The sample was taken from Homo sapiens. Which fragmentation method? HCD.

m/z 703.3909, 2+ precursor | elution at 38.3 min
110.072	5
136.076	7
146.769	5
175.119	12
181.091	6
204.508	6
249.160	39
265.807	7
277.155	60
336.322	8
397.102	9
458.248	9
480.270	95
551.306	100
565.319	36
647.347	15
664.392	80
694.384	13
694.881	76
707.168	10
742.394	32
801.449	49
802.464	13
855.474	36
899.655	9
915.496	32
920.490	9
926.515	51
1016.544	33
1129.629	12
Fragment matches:
m/z 175.119: y1
m/z 480.270: y4
m/z 551.306: y5
m/z 664.392: y6
m/z 801.449: y7
m/z 915.496: y8
m/z 458.248: y8++
m/z 1016.544: y9
m/z 1129.629: y10
m/z 565.319: y10++
m/z 277.155: b2
m/z 742.394: b6
m/z 855.474: b7
m/z 926.515: b8
m/z 249.160: a2
m/z 694.384: prec-H2O++
m/z 694.881: prec-NH3++
m/z 110.072: imm. H
m/z 136.076: imm. Y
Possible sequences:
1. IYLTNHIAPHAR | 99%
Calculated mass: 1404.7626 Da | Measured neutral mass: 1404.767 Da | Residues the ladder does not order: I1-Y2, P9-A11